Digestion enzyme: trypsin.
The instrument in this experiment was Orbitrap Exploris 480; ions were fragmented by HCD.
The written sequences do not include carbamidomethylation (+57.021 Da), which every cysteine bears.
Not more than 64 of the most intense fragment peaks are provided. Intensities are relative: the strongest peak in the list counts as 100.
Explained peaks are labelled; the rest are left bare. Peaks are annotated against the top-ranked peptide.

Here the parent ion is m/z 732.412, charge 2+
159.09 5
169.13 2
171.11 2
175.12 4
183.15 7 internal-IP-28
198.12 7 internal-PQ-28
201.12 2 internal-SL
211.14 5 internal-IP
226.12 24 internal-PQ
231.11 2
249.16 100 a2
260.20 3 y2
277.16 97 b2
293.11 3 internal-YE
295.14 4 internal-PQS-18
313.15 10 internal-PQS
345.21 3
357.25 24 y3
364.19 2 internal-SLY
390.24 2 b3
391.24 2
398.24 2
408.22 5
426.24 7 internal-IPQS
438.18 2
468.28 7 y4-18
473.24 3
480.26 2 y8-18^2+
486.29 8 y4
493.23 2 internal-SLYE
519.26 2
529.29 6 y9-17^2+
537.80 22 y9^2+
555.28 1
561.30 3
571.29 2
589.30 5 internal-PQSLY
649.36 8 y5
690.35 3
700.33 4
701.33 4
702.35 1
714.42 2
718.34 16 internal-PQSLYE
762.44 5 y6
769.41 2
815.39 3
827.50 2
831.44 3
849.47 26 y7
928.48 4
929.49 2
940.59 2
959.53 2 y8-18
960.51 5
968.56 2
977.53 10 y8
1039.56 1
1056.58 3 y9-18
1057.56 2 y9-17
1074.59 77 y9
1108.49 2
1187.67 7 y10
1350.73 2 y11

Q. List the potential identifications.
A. IYIPQSLYEPIK
Chance of being right: 99%

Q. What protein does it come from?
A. Multifunctional fusion protein (101741966, A0A8R1WLM8), residues 356 to 367.

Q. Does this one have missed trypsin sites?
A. None.

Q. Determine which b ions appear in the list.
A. b2 and b3.

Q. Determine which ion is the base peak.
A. m/z 249.16 represents a2, namely the first 2 residues (IY), charge 1+, minus CO.